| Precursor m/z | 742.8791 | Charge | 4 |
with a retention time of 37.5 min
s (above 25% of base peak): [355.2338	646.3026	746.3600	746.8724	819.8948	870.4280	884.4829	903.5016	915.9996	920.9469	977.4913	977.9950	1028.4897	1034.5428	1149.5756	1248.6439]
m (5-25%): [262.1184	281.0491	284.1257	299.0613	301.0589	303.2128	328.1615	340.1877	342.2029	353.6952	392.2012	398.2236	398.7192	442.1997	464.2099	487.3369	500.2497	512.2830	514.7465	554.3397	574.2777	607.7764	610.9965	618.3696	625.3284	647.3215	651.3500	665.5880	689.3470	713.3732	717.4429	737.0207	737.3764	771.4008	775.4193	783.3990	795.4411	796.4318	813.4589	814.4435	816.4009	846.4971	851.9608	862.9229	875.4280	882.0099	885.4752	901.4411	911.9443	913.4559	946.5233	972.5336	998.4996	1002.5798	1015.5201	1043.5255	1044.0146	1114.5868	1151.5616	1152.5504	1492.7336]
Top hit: LIQAQSTAAMLTTFNEVDMGEVMALRK (firm)
PTMs: none; Elemental formula: C127H214N34O41S3; Monoisotopic mass: 2967.4868 Da; Precursor error: +0.2 ppm; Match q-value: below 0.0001; Observed mass: 2967.487 Da; Stretches of unproven order: L1-Q3, A4-Q5, S6-A8, A24-L25, R26-K27
Labelled peaks:
262.1184  internal-FN
303.2128  y2
328.1615  internal-QAQ
355.2338  b3
464.2099  internal-TTFN
487.3369  y4
554.3397  b5
618.3696  y5
689.3470  y12++
717.4429  y6
737.3764  y13-H2O++
746.3600  y13++
795.4411  b8-H2O
796.4318  b8-NH3
813.4589  b8
819.8948  y14++
846.4971  y7
870.4280  y15++
884.4829  b9
903.5016  y8
911.9443  y16-H2O++
920.9469  y16++
977.4913  y17++
977.9950  y17++ isotope
998.4996  b10-NH3
1015.5201  b10
1034.5428  y9
1149.5756  y10
1248.6439  y11

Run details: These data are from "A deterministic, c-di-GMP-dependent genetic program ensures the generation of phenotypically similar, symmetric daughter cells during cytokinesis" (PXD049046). Taxon: Myxococcus xanthus. Sample details: material: cells; treatment: biotin 100 µM and cephalexin 35 µg/ml; time: 4 h; medium: 1% CTT liquid medium; extract: streptavidin enrichment of biotinylated proteins, on-bead tryptic digest. The digest was prepared with trypsin. Note that the data were acquired on Orbitrap Exploris 480 with HCD fragmentation.